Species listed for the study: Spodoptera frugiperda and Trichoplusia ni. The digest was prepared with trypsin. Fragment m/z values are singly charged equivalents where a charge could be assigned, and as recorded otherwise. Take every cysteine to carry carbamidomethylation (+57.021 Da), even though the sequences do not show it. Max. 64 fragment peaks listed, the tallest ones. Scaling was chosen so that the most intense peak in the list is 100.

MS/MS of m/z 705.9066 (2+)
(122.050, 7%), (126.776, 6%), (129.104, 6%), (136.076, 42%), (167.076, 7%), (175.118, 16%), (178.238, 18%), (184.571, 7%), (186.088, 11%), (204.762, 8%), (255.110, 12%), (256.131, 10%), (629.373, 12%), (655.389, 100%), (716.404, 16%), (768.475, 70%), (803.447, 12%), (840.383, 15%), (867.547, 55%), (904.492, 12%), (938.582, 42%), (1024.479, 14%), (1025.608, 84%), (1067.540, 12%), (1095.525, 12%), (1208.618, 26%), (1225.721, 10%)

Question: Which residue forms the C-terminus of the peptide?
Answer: That is arginine (R).

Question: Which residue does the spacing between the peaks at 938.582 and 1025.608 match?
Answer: With a residue mass of 87.032, serine (S) matches the gap of 87.026.

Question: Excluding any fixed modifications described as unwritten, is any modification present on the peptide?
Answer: No, there is none to report.

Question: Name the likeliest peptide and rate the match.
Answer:
  GQSLSAVLPQAALR (near certain)

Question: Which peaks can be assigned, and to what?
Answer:
  175.118 y1
  186.088 b2
  255.110 b3-H2O
  655.389 y6
  768.475 y7
  867.547 y8
  938.582 y9
  1025.608 y10
  1225.721 y12

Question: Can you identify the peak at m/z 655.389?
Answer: The annotation at m/z 655.389 is y6, which stands for the last 6 residues (PQAALR), charge 1+.

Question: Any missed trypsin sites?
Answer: No, none.

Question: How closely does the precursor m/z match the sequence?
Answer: The calculated value is m/z 705.9068, and the resulting error is -0.3 ppm.